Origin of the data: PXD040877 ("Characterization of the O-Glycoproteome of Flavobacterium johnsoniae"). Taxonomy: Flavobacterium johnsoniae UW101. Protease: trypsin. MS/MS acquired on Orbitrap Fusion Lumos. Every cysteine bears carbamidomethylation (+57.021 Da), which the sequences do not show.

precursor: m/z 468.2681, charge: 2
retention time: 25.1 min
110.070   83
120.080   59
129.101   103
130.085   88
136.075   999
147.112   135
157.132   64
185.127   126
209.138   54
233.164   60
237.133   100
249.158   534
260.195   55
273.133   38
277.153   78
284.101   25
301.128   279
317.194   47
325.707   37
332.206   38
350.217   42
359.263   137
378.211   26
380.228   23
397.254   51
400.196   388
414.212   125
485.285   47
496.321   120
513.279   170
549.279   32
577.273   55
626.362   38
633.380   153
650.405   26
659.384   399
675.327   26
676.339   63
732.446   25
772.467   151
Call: YLYHVLK
ID confidence: 0.99
Mods: none
Theoretical neutral mass: 934.5276 Da
Error: -6.4 ppm
Explained intensity: 83%
Bonds covered: 6 of 6
Source protein: Zinc-dependent metalloprotease (Fjoh_3800, A5FDB0)
Residues: 602-608
Organism: Flavobacterium johnsoniae
Order not shown by the fragments: none
Annotation: 136.075 = imm(Y) | 249.158 = a2+ | 659.384 = y5+ | 400.196 = int YHV | 301.128 = int YH | 513.279 = int LYHV | 772.467 = y6+ | 359.263 = y3+ | 147.112 = y1+ | 414.212 = int LYH | 496.321 = y4+ | 129.101 = y1-H2O+ | 237.133 = int HV | 130.085 = y1-NH3+ | 110.070 = imm(H) | 277.153 = b2+ | 676.339 = b5+ | 260.195 = y2+ | 577.273 = b4+ | 209.138 = int HV-CO | 350.217 = int HVL | 273.133 = int YH-CO | 549.279 = a4+